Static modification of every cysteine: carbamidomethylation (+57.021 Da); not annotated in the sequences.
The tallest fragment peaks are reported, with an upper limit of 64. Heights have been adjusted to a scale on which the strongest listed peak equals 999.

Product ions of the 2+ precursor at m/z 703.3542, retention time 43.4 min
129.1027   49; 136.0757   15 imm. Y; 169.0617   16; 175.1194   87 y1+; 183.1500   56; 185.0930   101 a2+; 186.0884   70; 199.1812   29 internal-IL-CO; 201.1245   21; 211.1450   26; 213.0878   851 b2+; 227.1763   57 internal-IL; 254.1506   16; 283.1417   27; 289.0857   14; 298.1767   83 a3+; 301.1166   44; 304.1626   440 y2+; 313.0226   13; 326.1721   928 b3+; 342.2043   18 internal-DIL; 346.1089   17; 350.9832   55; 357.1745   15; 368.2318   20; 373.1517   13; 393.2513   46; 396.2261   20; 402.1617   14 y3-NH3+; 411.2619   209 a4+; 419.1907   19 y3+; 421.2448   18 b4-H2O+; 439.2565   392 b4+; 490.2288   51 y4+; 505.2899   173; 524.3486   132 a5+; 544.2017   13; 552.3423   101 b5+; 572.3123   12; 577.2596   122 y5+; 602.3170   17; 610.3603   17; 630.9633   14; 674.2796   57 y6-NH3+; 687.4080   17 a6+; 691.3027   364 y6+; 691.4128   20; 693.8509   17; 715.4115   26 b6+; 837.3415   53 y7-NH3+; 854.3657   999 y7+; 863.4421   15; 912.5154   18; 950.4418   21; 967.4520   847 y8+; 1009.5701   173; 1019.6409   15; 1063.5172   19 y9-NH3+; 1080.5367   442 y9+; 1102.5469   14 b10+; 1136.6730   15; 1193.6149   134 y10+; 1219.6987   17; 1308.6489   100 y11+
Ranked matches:
1. PDILLYNSADER 0.99
Modifications: none
Explained intensity: 86%
Source protein: Neuronal acetylcholine receptor subunit alpha-7 (CHRNA7, P36544)
Organism: Homo sapiens
Measured neutral mass: 1404.694 Da
Order not fixed by the main ion series: none

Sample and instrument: The sample derives from Homo sapiens. Protease for the digest: trypsin. Which fragmentation method? HCD.